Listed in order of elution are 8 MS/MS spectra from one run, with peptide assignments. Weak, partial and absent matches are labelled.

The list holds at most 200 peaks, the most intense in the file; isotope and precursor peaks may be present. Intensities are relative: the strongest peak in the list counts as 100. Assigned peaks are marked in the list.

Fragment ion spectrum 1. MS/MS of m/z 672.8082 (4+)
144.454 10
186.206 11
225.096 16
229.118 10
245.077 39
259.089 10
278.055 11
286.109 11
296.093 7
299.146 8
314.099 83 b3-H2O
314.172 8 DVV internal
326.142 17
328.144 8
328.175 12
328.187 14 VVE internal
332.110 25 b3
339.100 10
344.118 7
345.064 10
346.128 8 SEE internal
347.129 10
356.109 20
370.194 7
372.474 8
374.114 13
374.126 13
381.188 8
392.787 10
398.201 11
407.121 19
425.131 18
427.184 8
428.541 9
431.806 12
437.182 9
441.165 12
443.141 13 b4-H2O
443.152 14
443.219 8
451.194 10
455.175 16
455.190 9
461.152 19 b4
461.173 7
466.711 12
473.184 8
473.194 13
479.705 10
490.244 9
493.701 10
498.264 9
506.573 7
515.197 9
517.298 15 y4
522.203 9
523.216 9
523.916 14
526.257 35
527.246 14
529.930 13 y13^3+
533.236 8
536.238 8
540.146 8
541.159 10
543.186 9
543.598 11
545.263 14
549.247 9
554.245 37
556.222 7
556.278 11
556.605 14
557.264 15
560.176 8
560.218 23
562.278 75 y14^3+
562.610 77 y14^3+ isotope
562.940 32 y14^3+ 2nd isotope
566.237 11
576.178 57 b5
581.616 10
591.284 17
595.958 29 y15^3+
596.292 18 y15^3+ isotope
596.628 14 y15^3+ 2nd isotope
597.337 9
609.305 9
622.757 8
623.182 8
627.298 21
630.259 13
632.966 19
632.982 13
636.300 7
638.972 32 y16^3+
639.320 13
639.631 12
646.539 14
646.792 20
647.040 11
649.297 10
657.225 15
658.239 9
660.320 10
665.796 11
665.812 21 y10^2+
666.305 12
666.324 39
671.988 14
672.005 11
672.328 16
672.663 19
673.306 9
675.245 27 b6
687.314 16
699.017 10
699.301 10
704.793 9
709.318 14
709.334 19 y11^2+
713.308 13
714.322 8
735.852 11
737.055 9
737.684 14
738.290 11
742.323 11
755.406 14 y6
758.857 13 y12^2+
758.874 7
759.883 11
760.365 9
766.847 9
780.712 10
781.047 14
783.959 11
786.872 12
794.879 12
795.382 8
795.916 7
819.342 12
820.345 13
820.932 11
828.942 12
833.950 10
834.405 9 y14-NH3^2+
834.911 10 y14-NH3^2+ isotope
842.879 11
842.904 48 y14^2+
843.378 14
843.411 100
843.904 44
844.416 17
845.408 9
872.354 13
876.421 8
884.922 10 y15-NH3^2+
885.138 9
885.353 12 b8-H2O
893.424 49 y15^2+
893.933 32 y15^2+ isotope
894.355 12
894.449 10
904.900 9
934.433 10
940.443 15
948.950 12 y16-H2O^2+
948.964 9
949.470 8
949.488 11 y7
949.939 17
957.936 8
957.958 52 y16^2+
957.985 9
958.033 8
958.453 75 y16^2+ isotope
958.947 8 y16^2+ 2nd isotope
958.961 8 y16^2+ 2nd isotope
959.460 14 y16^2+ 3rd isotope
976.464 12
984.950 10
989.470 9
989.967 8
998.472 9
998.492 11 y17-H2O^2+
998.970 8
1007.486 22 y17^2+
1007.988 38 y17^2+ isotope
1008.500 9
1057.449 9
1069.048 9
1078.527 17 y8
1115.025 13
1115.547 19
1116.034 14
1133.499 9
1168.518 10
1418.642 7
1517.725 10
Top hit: DSEEDVVETPAVSHDEH[Carbamidomethyl]THQEIK - 0.70
Measured neutral mass: 2687.204 Da

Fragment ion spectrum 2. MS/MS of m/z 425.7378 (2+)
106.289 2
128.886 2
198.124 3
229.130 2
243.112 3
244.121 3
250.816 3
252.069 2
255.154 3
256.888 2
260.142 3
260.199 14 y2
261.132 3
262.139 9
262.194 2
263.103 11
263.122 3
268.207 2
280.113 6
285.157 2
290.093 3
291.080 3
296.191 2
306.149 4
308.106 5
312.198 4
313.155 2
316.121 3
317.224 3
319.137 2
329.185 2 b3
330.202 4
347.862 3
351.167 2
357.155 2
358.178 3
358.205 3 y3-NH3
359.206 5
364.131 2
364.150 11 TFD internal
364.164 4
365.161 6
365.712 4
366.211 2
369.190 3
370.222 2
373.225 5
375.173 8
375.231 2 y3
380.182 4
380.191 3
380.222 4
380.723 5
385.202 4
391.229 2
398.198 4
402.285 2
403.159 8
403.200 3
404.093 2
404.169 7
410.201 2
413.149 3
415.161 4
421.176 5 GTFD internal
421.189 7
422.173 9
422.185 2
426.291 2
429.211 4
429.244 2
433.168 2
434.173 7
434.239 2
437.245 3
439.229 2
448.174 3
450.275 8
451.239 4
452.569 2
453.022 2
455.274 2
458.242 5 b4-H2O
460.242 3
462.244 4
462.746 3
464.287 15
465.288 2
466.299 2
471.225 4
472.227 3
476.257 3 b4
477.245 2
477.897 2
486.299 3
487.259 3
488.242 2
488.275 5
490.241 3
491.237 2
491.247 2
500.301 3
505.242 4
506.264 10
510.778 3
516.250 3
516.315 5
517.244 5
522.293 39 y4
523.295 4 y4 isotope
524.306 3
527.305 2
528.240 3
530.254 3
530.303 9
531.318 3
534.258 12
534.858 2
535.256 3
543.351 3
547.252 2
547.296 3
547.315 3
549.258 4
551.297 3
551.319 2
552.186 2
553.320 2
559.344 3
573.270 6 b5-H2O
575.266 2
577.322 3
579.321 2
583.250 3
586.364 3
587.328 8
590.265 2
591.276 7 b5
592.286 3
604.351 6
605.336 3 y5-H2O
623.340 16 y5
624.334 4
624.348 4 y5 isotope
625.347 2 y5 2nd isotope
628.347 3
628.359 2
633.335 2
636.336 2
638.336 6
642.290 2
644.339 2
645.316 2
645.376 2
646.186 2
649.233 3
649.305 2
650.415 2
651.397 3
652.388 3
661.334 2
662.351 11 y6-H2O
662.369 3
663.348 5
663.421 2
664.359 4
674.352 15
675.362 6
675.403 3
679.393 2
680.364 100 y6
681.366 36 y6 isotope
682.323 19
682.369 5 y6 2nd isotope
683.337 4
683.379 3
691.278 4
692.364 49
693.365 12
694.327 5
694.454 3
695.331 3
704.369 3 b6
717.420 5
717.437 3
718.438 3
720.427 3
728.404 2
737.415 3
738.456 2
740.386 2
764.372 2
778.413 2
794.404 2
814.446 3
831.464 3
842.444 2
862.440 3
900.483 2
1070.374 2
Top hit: [Carbamidomethyl]-IGTFDLK - 0.70
Measured neutral mass: 849.461 Da

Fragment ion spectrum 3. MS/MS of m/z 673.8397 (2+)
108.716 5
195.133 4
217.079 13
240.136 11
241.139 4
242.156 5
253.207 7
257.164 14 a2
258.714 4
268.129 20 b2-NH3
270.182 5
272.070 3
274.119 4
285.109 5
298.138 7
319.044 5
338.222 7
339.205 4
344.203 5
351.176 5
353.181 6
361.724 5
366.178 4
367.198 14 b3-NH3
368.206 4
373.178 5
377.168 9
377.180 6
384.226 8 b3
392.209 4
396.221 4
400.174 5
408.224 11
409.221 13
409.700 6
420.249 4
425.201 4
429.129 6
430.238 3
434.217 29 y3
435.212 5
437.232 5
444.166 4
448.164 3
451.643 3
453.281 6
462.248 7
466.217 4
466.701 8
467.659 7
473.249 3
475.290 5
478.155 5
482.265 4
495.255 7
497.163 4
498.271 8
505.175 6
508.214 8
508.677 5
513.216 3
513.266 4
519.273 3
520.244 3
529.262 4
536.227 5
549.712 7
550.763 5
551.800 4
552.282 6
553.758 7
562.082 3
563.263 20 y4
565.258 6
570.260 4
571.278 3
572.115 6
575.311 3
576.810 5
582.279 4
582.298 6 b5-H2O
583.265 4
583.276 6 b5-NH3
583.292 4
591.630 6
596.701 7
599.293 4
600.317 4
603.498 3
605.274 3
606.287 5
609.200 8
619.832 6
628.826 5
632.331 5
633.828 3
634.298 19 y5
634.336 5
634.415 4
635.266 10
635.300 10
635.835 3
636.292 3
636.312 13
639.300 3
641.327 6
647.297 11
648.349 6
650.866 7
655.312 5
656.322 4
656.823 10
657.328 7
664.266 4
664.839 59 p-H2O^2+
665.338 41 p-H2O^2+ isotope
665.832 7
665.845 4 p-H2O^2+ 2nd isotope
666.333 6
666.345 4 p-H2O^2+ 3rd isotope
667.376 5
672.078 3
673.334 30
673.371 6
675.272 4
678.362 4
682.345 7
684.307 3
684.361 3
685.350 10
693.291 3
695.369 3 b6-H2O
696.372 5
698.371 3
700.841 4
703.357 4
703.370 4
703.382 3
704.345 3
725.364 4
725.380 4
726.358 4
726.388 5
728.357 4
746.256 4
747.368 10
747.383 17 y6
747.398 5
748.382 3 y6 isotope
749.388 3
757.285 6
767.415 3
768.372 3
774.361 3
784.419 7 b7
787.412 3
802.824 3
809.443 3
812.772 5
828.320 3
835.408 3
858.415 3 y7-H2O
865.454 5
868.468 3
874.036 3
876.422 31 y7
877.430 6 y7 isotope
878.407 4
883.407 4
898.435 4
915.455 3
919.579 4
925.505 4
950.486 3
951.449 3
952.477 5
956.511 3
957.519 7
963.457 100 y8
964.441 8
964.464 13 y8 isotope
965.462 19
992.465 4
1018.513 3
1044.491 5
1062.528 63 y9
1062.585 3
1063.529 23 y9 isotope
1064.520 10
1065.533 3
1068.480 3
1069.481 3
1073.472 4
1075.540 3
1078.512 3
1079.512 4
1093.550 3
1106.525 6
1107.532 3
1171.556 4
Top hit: [Carbamidomethyl]-QVVSELAEC[Carbamidomethyl]VR - 0.55
Measured neutral mass: 1345.665 Da

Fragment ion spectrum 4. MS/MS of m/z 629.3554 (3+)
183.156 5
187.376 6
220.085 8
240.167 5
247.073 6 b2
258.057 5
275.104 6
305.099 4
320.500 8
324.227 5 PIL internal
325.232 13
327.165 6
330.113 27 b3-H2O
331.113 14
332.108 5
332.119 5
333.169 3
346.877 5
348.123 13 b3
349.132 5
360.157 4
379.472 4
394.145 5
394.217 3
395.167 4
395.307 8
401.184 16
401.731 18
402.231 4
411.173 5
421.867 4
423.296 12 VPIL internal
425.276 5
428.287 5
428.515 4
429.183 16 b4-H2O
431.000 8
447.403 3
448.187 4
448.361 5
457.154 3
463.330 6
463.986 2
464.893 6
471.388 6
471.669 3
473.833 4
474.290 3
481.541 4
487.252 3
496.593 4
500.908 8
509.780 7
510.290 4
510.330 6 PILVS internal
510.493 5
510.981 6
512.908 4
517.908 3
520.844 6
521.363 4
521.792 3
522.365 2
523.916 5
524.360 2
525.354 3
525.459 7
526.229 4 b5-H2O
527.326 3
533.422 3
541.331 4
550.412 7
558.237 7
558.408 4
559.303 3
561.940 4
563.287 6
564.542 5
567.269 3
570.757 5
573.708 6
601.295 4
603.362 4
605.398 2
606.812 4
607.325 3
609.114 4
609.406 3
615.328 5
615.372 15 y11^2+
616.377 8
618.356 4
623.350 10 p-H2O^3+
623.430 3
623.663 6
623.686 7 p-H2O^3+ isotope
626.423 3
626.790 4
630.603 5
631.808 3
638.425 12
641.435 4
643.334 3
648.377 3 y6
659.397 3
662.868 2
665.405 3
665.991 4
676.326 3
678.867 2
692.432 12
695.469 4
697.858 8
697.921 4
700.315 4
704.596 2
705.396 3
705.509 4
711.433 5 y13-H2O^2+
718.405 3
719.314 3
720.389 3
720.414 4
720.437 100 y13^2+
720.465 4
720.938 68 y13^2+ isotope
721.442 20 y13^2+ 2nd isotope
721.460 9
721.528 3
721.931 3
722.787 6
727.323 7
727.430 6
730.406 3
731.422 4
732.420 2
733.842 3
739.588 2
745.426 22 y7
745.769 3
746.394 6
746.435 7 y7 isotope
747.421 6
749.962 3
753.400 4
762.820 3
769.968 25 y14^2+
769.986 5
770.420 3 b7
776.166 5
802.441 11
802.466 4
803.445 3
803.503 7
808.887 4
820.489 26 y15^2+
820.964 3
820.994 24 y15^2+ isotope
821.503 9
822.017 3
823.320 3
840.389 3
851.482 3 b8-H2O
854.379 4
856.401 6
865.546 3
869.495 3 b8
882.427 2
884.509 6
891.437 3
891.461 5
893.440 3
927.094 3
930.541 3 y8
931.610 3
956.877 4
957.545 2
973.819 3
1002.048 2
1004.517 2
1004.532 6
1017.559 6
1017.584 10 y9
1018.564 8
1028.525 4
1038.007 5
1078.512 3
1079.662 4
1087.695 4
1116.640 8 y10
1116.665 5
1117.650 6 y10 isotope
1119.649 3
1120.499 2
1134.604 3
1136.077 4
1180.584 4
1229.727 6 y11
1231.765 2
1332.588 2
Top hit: DMTVPILVSK[Carbamidomethyl]PPVFTGK - 0.35
Measured neutral mass: 1885.044 Da

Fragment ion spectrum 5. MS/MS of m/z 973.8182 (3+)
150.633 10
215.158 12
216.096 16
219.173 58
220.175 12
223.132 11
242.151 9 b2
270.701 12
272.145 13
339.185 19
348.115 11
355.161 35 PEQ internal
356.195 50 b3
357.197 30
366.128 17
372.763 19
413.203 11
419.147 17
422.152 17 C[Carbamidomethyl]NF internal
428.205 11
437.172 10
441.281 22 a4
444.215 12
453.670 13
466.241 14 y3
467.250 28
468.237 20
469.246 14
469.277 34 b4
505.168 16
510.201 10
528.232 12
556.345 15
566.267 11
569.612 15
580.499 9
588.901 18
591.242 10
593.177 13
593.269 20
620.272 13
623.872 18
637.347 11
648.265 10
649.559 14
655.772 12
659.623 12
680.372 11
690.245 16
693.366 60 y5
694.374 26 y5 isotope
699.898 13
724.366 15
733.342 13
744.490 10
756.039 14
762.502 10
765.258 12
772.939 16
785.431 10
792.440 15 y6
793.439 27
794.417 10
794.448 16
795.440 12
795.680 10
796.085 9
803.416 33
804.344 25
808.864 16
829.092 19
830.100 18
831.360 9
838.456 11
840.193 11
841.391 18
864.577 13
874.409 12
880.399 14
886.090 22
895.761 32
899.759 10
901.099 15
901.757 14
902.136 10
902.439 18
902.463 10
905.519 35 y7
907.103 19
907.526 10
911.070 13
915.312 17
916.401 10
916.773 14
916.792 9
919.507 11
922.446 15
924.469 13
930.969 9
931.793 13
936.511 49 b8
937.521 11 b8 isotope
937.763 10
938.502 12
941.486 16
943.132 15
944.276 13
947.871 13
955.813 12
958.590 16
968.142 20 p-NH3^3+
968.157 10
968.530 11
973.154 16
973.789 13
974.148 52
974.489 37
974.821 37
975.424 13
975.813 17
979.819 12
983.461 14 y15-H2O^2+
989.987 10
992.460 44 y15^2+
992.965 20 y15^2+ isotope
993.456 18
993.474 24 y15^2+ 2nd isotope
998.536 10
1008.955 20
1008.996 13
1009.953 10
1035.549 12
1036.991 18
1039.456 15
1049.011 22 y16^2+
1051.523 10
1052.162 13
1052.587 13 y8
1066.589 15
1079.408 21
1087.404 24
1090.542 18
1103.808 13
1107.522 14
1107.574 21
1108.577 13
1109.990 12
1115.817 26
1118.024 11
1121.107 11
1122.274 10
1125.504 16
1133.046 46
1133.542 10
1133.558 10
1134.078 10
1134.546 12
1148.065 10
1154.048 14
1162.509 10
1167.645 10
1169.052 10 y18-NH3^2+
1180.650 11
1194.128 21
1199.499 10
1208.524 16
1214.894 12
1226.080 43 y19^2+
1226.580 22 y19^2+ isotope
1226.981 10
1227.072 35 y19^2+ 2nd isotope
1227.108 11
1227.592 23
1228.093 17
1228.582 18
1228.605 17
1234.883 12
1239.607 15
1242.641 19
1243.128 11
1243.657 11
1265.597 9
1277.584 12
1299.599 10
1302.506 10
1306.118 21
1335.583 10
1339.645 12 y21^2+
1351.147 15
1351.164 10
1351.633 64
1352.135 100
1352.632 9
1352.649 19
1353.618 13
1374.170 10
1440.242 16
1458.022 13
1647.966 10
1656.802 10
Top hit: [Carbamidomethyl]-ALNIPEQLPQWDMC[Carbamidomethyl]NFLVNLQYR - 0.40
Measured neutral mass: 2918.433 Da

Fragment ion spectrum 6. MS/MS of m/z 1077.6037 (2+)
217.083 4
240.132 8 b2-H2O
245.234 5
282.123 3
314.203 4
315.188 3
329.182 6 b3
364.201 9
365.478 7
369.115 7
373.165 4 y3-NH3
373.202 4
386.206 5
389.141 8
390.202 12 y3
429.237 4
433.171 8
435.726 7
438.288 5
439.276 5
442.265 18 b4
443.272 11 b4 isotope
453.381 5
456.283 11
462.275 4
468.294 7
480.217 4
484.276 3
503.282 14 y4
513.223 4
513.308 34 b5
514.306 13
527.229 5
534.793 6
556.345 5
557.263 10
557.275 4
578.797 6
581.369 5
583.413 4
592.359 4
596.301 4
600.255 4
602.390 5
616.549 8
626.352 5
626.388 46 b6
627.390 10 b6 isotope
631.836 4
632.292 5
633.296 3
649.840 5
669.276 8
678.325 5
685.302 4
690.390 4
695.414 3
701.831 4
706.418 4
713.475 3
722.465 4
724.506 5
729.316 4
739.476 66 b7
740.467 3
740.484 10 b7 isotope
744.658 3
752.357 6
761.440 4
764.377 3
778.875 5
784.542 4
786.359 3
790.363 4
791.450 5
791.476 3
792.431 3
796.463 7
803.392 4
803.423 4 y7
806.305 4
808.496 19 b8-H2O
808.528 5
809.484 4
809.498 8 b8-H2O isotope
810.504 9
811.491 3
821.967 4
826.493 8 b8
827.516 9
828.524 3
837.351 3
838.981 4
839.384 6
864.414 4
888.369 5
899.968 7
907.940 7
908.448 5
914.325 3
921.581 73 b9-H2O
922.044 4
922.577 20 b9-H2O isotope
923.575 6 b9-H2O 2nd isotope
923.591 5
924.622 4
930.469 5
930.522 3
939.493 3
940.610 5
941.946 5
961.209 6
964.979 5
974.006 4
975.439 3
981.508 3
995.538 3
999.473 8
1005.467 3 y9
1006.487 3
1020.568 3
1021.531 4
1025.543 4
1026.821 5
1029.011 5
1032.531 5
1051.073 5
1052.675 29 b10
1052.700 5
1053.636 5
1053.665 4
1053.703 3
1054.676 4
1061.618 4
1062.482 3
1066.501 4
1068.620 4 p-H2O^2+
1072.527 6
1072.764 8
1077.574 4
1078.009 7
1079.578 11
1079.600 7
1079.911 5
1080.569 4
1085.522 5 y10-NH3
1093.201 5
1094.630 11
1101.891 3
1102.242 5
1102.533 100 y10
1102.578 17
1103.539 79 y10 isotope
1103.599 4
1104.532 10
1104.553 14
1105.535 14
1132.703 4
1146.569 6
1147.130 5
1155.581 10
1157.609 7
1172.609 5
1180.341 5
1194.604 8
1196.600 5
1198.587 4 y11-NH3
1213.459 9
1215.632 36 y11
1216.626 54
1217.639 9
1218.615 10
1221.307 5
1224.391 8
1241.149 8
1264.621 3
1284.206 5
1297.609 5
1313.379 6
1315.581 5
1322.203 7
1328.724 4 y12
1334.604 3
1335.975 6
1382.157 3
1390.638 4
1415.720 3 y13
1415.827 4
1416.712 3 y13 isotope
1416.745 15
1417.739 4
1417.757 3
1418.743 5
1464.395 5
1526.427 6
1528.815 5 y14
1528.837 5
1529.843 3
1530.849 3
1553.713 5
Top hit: [Carbamidomethyl]-LSALALLSLLPSDNSVIQDK - 0.75
Measured neutral mass: 2153.193 Da

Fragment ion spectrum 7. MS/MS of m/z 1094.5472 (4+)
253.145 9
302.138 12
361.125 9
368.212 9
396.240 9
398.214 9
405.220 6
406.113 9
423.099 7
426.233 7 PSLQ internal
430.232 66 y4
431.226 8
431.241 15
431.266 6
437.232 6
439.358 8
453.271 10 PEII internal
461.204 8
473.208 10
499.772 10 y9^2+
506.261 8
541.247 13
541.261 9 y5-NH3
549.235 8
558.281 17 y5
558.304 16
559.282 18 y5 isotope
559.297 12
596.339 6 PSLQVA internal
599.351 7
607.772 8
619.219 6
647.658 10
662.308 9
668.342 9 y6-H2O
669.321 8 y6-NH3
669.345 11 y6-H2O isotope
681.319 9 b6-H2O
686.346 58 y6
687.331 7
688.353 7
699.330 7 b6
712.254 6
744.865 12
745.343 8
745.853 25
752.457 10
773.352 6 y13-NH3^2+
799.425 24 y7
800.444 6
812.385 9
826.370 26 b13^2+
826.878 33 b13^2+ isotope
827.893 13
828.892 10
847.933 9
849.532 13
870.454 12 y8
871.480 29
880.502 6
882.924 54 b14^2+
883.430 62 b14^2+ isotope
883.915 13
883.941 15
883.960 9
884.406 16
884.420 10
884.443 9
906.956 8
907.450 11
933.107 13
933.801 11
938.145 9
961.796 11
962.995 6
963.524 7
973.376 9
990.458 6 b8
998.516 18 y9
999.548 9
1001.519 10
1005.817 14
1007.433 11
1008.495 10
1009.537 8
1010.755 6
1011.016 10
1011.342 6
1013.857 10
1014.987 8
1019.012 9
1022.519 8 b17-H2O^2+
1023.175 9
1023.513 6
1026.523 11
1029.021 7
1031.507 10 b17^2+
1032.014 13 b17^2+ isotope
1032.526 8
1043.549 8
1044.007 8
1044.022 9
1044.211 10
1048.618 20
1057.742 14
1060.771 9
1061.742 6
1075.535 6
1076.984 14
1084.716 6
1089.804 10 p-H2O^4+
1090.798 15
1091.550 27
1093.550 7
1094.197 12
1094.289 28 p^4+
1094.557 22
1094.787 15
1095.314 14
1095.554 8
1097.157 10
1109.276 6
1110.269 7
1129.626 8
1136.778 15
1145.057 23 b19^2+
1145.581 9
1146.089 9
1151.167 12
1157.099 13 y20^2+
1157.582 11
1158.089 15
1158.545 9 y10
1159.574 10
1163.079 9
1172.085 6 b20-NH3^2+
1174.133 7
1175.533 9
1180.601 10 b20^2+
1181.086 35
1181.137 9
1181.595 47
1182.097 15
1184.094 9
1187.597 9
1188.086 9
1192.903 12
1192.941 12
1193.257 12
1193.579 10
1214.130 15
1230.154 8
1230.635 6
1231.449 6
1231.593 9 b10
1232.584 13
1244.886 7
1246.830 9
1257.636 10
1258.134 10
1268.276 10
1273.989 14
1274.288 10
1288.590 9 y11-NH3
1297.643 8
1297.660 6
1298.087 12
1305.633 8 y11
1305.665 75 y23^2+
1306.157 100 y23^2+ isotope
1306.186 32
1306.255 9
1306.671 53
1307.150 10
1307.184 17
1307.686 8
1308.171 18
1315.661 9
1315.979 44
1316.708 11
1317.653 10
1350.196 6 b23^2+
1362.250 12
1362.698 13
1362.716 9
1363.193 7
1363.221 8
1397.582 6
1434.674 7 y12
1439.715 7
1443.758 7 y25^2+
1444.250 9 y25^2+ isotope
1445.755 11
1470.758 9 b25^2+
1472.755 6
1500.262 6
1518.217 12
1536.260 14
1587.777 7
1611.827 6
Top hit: RGPEC[Carbamidomethyl]VQYLQQEYLPSLQVAPEIIQEFC[Carbamidomethyl]QALQQPDAK as its M+1 isotope - 0.80
Measured neutral mass: 4374.160 Da (M+1 peak)

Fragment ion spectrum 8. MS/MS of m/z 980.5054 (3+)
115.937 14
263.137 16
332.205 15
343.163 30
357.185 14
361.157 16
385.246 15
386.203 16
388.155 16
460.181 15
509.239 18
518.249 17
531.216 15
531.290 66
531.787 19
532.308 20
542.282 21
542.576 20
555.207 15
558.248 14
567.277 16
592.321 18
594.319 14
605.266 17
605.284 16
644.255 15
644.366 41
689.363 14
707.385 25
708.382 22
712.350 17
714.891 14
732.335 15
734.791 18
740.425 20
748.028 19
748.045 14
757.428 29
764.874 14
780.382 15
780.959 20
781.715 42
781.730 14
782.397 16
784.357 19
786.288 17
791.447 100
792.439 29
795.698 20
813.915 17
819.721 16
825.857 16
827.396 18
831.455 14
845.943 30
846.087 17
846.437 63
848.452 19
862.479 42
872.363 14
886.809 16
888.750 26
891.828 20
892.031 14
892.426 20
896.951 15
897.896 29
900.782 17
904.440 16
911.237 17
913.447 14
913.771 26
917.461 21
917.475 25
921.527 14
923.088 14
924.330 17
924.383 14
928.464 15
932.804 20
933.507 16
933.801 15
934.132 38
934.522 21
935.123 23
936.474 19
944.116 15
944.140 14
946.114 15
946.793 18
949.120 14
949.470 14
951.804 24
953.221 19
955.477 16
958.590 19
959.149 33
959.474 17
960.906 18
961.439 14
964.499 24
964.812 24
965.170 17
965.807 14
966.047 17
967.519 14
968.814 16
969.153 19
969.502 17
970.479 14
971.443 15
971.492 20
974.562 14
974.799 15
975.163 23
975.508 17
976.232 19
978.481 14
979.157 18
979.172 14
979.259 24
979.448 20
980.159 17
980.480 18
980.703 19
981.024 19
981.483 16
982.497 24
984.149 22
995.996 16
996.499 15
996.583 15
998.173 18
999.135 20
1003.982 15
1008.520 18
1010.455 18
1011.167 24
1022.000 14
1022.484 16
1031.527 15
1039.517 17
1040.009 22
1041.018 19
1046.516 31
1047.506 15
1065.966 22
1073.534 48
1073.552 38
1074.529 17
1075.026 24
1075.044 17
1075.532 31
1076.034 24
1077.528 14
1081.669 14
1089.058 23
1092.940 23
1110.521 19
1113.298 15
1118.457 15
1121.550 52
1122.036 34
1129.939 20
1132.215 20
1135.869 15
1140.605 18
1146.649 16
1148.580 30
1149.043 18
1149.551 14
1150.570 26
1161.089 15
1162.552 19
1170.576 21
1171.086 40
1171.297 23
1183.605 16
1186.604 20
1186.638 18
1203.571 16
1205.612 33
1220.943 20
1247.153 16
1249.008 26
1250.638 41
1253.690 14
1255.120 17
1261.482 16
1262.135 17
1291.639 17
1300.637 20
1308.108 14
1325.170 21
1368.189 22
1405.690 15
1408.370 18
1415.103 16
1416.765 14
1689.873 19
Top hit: not identified
Measured neutral mass: 2938.494 Da

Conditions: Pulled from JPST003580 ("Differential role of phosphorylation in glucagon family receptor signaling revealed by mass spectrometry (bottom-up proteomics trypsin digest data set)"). The sample material stems from Homo sapiens. Experimental condition: strain: FreeStyle 293-F; material: cells; treatment: glucagon (1-29); dose: 1 µM; time: 10 min. Peptides were produced with trypsin as the protease.